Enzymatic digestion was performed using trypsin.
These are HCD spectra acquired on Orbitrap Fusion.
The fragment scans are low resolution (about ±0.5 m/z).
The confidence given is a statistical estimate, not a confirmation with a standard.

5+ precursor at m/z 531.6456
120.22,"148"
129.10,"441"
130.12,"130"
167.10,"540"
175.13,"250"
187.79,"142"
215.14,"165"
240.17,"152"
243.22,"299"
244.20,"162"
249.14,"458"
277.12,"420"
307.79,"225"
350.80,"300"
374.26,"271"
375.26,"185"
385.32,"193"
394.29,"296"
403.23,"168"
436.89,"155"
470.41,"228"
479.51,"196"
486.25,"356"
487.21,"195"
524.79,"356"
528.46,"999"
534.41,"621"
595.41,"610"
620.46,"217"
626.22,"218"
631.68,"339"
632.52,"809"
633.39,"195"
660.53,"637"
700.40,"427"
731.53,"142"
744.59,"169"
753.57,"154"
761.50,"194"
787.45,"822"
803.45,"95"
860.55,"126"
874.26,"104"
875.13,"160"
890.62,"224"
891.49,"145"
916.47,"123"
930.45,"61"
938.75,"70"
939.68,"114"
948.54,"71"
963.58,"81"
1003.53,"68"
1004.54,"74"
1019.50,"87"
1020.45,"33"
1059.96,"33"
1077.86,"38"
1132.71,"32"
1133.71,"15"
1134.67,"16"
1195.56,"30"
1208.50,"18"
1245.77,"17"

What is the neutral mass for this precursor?
From (m/z − 1.00728) × 5 we get 2653.192 Da.

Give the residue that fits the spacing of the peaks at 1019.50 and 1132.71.
Here the gap is 113.21, a match for leucine or isoleucine (L/I) with its residue mass of 113.08.

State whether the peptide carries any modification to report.
No.

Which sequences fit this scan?
QMEDEKNSFREQLEEEEEAKR
Match confidence: 99%

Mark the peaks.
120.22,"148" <imm(F)>
129.10,"441" <?>
130.12,"130" <?>
167.10,"540" <?>
175.13,"250" <y1>
187.79,"142" <y3++>
215.14,"165" <?>
240.17,"152" <?>
243.22,"299" <?>
244.20,"162" <?>
249.14,"458" <?>
277.12,"420" <?>
307.79,"225" <?>
350.80,"300" <?>
374.26,"271" <y3>
375.26,"185" <?>
385.32,"193" <?>
394.29,"296" <?>
403.23,"168" <?>
436.89,"155" <?>
470.41,"228" <?>
479.51,"196" <?>
486.25,"356" <b4-H2O or y4-NH3>
487.21,"195" <?>
524.79,"356" <?>
528.46,"999" <precursor-H2O^5>
534.41,"621" <?>
595.41,"610" <?>
620.46,"217" <?>
626.22,"218" <?>
631.68,"339" <?>
632.52,"809" <y5>
633.39,"195" <?>
660.53,"637" <?>
700.40,"427" <?>
731.53,"142" <?>
744.59,"169" <?>
753.57,"154" <?>
761.50,"194" <y6 or b6>
787.45,"822" <?>
803.45,"95" <?>
860.55,"126" <?>
874.26,"104" <?>
875.13,"160" <?>
890.62,"224" <y7 or y14++>
891.49,"145" <?>
916.47,"123" <?>
930.45,"61" <?>
938.75,"70" <?>
939.68,"114" <?>
948.54,"71" <?>
963.58,"81" <?>
1003.53,"68" <?>
1004.54,"74" <?>
1019.50,"87" <y8>
1020.45,"33" <y8 M+1>
1059.96,"33" <?>
1077.86,"38" <?>
1132.71,"32" <y9>
1133.71,"15" <y9 M+1>
1134.67,"16" <?>
1195.56,"30" <?>
1208.50,"18" <?>
1245.77,"17" <?>

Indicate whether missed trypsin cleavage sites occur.
Yes, 3; the enzyme did not cut after K6, R10 and K20.

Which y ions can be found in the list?
y1, y3, y5, y8 and y9.